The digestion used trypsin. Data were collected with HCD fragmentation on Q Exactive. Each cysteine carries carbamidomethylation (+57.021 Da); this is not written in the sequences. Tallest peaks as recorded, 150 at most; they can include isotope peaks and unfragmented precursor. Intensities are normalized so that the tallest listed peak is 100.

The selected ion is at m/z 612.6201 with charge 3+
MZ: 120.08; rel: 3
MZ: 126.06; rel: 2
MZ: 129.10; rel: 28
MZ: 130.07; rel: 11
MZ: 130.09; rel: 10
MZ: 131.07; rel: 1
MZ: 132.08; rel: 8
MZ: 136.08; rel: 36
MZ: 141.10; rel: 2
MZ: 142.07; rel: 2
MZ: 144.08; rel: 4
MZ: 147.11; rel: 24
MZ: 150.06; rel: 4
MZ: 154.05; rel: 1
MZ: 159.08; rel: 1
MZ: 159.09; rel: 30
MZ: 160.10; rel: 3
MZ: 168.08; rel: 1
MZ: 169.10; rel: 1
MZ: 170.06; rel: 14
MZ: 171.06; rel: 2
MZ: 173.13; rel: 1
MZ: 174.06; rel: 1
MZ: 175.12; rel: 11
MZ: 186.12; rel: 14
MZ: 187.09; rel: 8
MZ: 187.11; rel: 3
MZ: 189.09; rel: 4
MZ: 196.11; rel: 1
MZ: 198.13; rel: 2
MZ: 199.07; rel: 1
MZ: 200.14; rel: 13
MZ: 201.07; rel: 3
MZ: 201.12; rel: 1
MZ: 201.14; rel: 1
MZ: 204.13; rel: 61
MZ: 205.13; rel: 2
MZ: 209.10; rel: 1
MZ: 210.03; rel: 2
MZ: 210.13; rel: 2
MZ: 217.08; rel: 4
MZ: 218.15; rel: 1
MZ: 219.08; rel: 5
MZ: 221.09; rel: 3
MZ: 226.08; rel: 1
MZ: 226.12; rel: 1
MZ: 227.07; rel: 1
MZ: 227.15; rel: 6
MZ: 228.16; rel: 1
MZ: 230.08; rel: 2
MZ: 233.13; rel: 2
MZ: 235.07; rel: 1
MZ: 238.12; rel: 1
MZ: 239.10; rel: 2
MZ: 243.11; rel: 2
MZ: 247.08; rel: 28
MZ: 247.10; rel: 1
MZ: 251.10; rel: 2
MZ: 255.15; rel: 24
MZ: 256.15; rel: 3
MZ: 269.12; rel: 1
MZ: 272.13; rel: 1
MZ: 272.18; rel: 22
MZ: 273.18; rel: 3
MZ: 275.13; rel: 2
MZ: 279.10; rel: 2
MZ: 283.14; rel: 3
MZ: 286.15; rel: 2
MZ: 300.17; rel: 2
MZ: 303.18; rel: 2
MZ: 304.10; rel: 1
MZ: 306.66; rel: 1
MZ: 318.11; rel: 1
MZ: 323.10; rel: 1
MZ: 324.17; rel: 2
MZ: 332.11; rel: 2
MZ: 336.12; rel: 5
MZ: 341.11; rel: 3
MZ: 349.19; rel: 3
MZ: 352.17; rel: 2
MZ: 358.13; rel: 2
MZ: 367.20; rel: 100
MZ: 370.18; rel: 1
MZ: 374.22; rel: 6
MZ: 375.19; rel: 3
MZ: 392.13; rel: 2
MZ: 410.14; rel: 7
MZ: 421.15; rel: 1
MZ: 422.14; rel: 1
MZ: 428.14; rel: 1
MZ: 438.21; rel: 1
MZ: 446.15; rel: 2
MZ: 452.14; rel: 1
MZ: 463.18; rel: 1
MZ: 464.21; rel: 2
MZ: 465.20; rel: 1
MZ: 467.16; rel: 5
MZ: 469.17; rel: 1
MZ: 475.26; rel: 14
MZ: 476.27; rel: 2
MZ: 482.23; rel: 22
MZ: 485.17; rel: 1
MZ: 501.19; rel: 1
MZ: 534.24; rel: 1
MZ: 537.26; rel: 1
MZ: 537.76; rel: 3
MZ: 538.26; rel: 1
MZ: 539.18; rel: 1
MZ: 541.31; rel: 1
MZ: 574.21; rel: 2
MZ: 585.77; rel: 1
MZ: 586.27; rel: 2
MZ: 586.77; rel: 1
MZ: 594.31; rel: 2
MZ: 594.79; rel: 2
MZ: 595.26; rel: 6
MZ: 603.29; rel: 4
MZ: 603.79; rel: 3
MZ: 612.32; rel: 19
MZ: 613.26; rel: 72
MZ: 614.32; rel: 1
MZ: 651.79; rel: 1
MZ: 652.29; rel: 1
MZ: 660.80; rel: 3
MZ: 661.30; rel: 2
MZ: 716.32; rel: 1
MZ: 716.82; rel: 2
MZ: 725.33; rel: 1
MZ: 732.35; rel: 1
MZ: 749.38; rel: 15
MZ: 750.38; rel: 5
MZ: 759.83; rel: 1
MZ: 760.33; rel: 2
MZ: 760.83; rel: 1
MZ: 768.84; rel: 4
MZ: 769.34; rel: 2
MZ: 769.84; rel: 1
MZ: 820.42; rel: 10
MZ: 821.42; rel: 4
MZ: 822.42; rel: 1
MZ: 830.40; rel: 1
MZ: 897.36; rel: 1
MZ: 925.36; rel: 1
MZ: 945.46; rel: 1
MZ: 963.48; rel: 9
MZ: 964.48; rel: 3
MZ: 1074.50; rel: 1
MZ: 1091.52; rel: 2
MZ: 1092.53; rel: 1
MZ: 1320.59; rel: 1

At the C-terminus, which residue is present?
That is arginine (R).

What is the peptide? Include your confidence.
{"WLSEDNQE(+14.02)AHHTAQR": "fairly confident"}

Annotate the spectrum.
imm(W) 159.09; a2 272.18; y6 749.38; y4 475.26; y1 175.12; y7 820.42; y8 963.48; y3 374.22; y6 13C 750.38; y10^2 603.29; y7 13C 821.42; y13^2 768.84; y9-NH3^2 537.76; a2 13C 273.18; y8 13C 964.48; imm(W) 13C 160.10; y11^2 660.80; y6^2 375.19; y10^2 13C 603.79; y2 303.18; y13-NH3^2 760.33; y4 13C 476.27; y5-H2O 594.31; y13^2 13C 769.34; b2 300.17; y2-NH3 286.15; internal-SED 332.11; internal-SEDN 446.15; internal-DNQ 358.13; y12-NH3^2 716.82; y11^2 13C 661.30; y11-NH3^2 652.29; y12-H2O^2 716.32; y6-NH3 732.35; y5^2 306.66; y9-NH3^2 13C 538.26; y9-H2O^2 537.26; y9-NH3 1074.50; internal-DNQE(+14.02) 501.19; internal-HTAQ 438.21; y13-H2O^2 759.83; y7 13C2 822.42; y12^2 725.33; y13^2 13C2 769.84; y8-H2O 945.46

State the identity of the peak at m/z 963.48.
At m/z 963.48 the ion is y8, which denotes the last 8 residues (EAHHTAQR), charge 1+.